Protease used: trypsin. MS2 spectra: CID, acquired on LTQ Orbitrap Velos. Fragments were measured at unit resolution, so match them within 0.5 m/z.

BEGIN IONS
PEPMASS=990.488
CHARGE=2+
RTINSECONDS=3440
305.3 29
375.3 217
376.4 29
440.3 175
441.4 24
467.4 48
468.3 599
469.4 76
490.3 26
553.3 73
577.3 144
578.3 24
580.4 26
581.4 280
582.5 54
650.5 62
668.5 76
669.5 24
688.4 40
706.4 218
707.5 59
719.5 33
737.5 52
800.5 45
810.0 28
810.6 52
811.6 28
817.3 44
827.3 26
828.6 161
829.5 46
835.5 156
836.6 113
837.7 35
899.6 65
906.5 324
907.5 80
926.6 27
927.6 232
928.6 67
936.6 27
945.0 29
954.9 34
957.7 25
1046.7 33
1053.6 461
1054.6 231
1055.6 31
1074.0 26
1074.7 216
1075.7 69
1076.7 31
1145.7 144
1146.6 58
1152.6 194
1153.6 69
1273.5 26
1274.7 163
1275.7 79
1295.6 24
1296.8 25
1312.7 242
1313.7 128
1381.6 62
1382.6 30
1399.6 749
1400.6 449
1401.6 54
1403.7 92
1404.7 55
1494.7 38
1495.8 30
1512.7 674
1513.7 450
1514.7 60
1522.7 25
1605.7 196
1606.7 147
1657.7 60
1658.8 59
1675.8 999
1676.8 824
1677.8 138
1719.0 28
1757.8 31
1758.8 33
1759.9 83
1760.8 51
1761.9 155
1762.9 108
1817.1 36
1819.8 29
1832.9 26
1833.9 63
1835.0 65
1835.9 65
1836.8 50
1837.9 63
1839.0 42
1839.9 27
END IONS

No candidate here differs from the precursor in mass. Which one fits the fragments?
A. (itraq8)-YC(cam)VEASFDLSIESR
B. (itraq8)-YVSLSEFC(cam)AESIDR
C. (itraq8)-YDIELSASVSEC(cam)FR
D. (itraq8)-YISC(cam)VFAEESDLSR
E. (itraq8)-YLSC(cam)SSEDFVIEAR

(itraq8)-YISC(cam)VFAEESDLSR (D).

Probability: 0.99
Labelled peaks: y3 (375.3); y4 (490.3); y5 (577.3); y6 (706.4); y7 (835.5); y8 (906.5); y9 (1053.6); y10 (1152.6); y11 (1312.7); y12 (1399.6); y13 (1512.7); b1 (468.3); b2 (581.4); b3 (668.5); b4 (828.6); b5 (927.6); b6 (1074.7); b7 (1145.7); b8 (1274.7); b9 (1403.7); b11 (1605.7); b12 (1719.0); y6-18 (688.4); y11-17 (1295.6); y12-18 (1381.6); y13-18 (1494.7); b3-18 (650.5); a1 (440.3); a2 (553.3); a4 (800.5); a5 (899.6); a6 (1046.7); y3 13C (376.4); b1 13C (469.4); y5 13C (578.3); b2 13C (582.5); b3 13C (669.5); y6 13C (707.5); b4 13C (829.5); y8 13C (907.5); b5 13C (928.6); y9 13C (1054.6); b6 13C (1075.7); b7 13C (1146.6); y10 13C (1153.6); b8 13C (1275.7); y11 13C (1313.7); y12 13C (1400.6); b9 13C (1404.7); y13 13C (1513.7); b11 13C (1606.7)